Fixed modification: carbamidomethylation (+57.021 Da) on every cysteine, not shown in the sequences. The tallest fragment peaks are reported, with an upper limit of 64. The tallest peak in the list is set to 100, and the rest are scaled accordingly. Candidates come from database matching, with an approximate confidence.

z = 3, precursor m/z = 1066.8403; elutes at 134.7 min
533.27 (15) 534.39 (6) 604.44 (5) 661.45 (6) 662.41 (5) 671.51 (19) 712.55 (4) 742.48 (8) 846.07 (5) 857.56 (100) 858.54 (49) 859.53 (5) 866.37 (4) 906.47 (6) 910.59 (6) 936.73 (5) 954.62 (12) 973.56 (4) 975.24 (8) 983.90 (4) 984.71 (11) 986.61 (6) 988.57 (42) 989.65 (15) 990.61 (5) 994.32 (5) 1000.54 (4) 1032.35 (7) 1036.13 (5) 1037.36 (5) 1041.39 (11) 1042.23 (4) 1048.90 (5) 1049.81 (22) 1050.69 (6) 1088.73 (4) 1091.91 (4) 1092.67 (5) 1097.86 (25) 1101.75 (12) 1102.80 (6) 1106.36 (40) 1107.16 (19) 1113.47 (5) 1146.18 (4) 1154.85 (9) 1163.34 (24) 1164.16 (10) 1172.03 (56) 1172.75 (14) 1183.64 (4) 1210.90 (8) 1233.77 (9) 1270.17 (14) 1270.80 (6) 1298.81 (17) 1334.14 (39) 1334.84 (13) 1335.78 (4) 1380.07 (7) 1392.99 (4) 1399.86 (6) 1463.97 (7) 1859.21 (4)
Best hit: NIVNGGEHADNNVDIQEFMIMPVGAPNFR
How sure: 0.90
Cleavages seen: 9 of 28
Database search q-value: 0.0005
Source protein: Enolase (eno, P37869)
Protein's organism: Bacillus subtilis
Measured neutral mass: 3197.499 Da
Peak labels: 533.27 is y4, 534.39 is y4 iso1, 604.44 is y5, 661.45 is y6, 742.48 is y7-H2O, 846.07 is b16++, 857.56 is y8, 858.54 is y8 iso1, 910.59 is b17++, 973.56 is y17-H2O++, 988.57 is y9, 989.65 is y9 iso1, 1049.81 is b19++, 1101.75 is y10, 1102.80 is y10 iso1, 1106.36 is b20++, 1334.84 is b13, 1335.78 is b13 iso1

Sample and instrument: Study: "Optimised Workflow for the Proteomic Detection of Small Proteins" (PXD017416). The sample was taken from Bacillus subtilis subsp. subtilis str. 168. Experimental condition: strain: 168 trp+; material: cells; extract: trypsin digest; method: LTQ Orbitrap Elite, CID. enzyme=trypsin. Tandem mass spectra were obtained by CID. Expect fragment mass errors of up to 0.5 m/z.